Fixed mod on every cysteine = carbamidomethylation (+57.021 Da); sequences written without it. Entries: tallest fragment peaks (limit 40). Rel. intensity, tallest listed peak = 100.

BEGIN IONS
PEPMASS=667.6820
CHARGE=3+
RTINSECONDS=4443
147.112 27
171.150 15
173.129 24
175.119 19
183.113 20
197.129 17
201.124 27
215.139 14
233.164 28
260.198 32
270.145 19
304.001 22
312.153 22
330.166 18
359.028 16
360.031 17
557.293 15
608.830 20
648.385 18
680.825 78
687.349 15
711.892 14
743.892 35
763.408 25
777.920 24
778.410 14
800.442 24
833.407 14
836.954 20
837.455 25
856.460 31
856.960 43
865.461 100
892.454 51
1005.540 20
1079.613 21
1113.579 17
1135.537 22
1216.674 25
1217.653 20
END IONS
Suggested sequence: GDVGTQQVHYETLALELK
Estimated probability: 0.90
Other candidates: none in contention
Chemical formula: C88H141N23O30 | Precursor error: +1.3 ppm | Bond coverage: 6 of 17 | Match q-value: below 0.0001 | Protein: Nesprin-2 (SYNE2, F1MF78) | Species: Bos taurus | Residues the ladder does not order: G1-V3, T5-V8, Y10-E16
Marked peaks: 147.112 y1; 260.198 y2; 1079.613 y9; 1216.674 y10; 608.830 y10^2; 836.954 y14^2; 865.461 y15^2; 777.920 y13-NH3^2; 856.460 y15-H2O^2; 856.960 y15-NH3^2; 837.455 y14^2+i
Likely co-fragmented peptide: ISEIEDAAFLAR/2 at m/z 667.85, with 175.119 y1; 201.124 b2; 330.166 b3; 648.385 y6; 763.408 y7; 892.454 y8; 1005.540 y9

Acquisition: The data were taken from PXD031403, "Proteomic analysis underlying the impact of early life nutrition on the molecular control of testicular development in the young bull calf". organism=Bos taurus. Conditions of this sample: material: testes parenchyma. Enzyme: trypsin. Acquisition details: instrument Q Exactive, fragmentation HCD.